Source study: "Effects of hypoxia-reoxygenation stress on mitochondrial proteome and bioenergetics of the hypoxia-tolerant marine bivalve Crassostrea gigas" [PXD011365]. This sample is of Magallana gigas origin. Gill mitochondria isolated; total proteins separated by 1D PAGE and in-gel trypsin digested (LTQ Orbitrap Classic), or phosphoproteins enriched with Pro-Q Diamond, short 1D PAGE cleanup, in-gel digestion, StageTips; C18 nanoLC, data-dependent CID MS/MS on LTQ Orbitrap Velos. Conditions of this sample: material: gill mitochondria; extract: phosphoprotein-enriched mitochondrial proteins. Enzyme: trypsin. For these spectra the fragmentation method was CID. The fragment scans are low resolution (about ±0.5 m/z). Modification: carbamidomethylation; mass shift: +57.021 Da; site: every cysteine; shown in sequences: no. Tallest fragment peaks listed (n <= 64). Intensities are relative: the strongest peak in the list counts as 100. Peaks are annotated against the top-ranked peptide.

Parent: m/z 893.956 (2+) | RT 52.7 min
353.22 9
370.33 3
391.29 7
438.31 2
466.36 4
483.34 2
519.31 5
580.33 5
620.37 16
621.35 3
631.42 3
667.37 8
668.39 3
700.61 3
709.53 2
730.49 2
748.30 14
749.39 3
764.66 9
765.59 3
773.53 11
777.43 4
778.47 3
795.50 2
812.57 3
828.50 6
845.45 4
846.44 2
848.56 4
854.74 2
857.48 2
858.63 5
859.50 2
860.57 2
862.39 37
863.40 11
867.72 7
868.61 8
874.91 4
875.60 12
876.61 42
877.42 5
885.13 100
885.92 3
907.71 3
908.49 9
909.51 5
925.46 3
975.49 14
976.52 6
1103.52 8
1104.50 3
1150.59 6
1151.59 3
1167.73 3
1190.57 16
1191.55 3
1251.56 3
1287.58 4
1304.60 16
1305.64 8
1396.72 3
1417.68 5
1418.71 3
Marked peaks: y3 391.29, y4 519.31, y5 620.37, y6 748.30, y7 862.39, y8 975.49, y9 1103.52, y10 1190.57, y11 1304.60, y12 1417.68, y12(2+) 709.53, y13(2+) 773.53, b3 370.33, b4 483.34, b8 925.46, b10 1167.73, b12 1396.72, y7-NH3 845.45, y11-NH3 1287.58, y13-H2O(2+) 764.66, b3-NH3 353.22, b4-NH3 466.36, b5-NH3 580.33, b6-NH3 667.37, b8-NH3 908.49, b10-NH3 1150.59, b11-NH3 1251.56, p-H2O(2+) 885.13, y5+i 621.35, b6-NH3+i 668.39, y6+i 749.39, y7-NH3+i 846.44, y7+i 863.40, b8-NH3+i 909.51, y8+i 976.52, y9+i 1104.50, b10-NH3+i 1151.59, y10+i 1191.55, y11+i 1305.64, y12+i 1418.71
Peptide call: QLQINSQINQTQSER
Est. probability: 0.99
Mods: none
Molecular formula: C72H123N25O28
Calculated mass: 1785.8969 Da
Explained intensity: 74%
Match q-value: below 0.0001
Protein's organism: Magallana gigas
Measured neutral mass: 1785.897 Da